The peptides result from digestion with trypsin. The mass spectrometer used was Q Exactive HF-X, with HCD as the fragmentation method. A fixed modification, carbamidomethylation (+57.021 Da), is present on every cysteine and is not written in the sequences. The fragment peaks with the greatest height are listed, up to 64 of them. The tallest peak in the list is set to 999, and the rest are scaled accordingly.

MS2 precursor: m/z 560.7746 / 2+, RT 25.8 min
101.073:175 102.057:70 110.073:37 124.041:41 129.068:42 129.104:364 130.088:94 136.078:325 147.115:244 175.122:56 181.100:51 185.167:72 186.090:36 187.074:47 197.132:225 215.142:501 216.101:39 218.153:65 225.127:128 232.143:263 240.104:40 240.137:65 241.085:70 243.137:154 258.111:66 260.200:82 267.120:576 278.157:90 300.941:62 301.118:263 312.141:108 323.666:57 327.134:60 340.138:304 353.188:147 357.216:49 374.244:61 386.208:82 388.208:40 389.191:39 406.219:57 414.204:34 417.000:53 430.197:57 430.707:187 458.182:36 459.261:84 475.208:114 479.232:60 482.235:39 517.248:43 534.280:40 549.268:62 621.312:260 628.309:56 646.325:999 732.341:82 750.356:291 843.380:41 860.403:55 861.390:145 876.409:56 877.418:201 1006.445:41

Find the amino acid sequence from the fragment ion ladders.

Precursor record: m/z 560.7746 | charge 2+ | neutral mass 1119.535 Da.

From a start of water plus a proton (19.018), the y ions read from the C-terminal end:
y1 147.115: +128.097 = K
y2 278.157: +131.042 = M
y3 406.219: +128.062 = Q
y4 534.280: +128.061 = Q
y5 621.312: +87.032 = S
y6 750.356: +129.044 = E
The last y ion falls 370.19 short of MH+, which corresponds to a gap, not read here

These steps get as far as [370.19]ESQQMK, leaving the gaps open.

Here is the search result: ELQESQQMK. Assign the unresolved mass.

The gap of 370.19 is ELQ, calculated 370.185.
Whole peptide: calculated 1119.523 Da, measured 1119.535.

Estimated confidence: 99%
Peak annotations: 215.142 a2, 129.104 y1-H2O, 750.356 y6, 621.312 y5, 147.115 y1, 430.707 y7-H2O++, 101.073 immonium Q, 243.137 b2, 353.188 b3-H2O, 861.390 y7-NH3, 225.127 b2-H2O, 130.088 y1-NH3, 278.157 y2, 732.341 y6-H2O, 102.057 a1, 406.219 y3, 860.403 y7-H2O, 517.248 y4-NH3, 388.208 y3-H2O, 534.280 y4, 389.191 y3-NH3, 482.235 b4-H2O